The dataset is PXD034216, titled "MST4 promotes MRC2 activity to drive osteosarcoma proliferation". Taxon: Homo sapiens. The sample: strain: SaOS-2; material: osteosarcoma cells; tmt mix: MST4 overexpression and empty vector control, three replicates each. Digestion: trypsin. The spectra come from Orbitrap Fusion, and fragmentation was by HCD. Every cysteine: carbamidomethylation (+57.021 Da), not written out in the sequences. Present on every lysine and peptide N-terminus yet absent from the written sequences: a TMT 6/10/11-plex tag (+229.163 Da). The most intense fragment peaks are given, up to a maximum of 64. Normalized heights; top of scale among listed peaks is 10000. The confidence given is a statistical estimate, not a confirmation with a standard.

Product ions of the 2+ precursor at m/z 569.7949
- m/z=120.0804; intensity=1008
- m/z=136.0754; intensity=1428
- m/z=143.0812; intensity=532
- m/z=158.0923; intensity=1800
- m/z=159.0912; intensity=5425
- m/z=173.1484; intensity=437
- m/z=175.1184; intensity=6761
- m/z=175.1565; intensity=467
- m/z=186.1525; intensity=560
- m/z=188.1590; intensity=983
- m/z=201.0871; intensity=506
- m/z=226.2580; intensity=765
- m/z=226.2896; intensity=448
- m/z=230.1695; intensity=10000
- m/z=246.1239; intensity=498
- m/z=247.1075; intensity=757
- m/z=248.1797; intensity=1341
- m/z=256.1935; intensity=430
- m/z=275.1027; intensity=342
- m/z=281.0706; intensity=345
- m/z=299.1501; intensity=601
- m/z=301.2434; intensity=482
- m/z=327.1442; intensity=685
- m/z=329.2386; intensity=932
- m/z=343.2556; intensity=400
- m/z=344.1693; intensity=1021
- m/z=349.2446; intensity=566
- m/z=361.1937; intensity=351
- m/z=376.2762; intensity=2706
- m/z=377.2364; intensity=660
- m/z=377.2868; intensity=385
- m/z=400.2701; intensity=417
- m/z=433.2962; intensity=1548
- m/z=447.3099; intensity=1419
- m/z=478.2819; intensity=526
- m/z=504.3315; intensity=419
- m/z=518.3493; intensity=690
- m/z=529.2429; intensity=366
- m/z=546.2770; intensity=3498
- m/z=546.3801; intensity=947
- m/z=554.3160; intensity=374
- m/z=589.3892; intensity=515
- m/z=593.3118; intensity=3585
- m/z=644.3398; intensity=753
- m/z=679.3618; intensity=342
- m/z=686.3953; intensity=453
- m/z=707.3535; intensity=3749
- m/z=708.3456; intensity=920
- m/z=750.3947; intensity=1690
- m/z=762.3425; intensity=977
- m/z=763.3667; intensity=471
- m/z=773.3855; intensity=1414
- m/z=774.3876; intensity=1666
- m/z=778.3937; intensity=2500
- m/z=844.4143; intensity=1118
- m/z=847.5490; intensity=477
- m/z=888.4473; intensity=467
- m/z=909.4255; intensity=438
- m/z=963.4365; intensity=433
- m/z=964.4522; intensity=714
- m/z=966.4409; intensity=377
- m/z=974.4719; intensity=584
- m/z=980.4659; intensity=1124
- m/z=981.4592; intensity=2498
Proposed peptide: FTDNAWR (99%)
Modified residues: only the fixed ones; Elemental formula: C49[13C]4H76N13[15N]O14; Error: -1.5 ppm; Explained intensity: 55%; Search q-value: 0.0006; Protein match: WD repeat-containing protein 35 (WDR35, Q9P2L0); Residues: 1019-1025; Measured neutral mass: 1137.575 Da; Order taken from the database: none
Peaks accounted for: 120.0804 = imm F | 158.0923 = y1-NH3 | 159.0912 = imm W | 175.1184 = y1 | 230.1695 = tag ion | 344.1693 = y2-NH3 | 349.2446 = a1 | 361.1937 = y2 | 377.2364 = b1 | 478.2819 = b2 | 529.2429 = y4-NH3 | 546.2770 = y4 | 593.3118 = b3 | 679.3618 = a4 | 707.3535 = b4 | 750.3947 = a5 | 762.3425 = y6 | 778.3937 = b5